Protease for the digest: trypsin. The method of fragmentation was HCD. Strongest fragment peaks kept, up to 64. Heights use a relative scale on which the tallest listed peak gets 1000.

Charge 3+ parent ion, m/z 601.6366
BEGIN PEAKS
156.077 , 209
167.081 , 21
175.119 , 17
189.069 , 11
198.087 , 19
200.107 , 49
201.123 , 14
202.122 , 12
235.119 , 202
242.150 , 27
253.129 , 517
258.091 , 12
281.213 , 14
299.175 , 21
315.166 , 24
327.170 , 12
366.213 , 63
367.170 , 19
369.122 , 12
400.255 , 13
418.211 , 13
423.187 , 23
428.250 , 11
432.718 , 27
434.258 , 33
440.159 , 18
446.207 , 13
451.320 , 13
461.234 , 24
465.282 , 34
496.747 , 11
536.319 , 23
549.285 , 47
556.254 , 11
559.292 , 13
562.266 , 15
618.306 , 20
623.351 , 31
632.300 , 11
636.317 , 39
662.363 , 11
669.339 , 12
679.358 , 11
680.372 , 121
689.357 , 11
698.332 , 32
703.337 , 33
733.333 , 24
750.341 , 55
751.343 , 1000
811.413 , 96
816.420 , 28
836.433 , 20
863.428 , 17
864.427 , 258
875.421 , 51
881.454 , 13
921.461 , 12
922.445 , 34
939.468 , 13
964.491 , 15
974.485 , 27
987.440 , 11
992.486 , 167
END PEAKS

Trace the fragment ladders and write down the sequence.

With m/z 601.6366 and charge 3+, the precursor has a neutral mass of 1801.888 Da.

y ions read from the C-terminal end; the starting point is water plus a proton (19.018):
y1 156.077: +137.059 = H
y2 253.129: +97.052 = P
y3 366.213: +113.084 = L/I
y4 465.282: +99.069 = V
y5 536.319: +71.037 = A
y6 623.351: +87.032 = S
y7 680.372: +57.021 = G
y8 811.413: +131.041 = M
y9 939.468: +128.055 = Q
Whole peptide (MH+) minus the last y ion: 863.43 = an unread stretch

Starting from a proton (1.007), the b series reads from the N-terminus:
b1 434.258: +433.251 = E with the terminal +304.21
b2 549.285: +115.027 = D
b3 636.317: +87.032 = S
b4 751.343: +115.026 = D
b5 864.427: +113.084 = L/I
b6 992.486: +128.059 = Q

The spectrum is assigned to (+304.21)-EDSDIQMGSAVLPH, calculated mass 1801.884 Da. The steps do not tell L from I, so the letters chosen there are not shown by the ladders.

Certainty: confident, 99%
Annotation:
- 751.343: b(4)
- 253.129: y(2)
- 864.427: b(5)
- 156.077: y(1)
- 235.119: y(2)-H2O
- 992.486: b(6)
- 680.372: y(7)
- 811.413: y(8)
- 366.213: y(3)
- 549.285: b(2)
- 636.317: b(3)
- 922.445: y(9)-NH3
- 465.282: y(4)
- 434.258: b(1)
- 623.351: y(6)
- 242.150: IQ internal
- 461.234: y(9)-H2O^2
- 733.333: b(4)-H2O
- 315.166: GSAV internal
- 536.319: y(5)
- 836.433: a(5)
- 618.306: b(3)-H2O
- 964.491: a(6)
- 939.468: y(9)
- 921.461: y(9)-H2O
- 662.363: y(7)-H2O
- 189.069: MG internal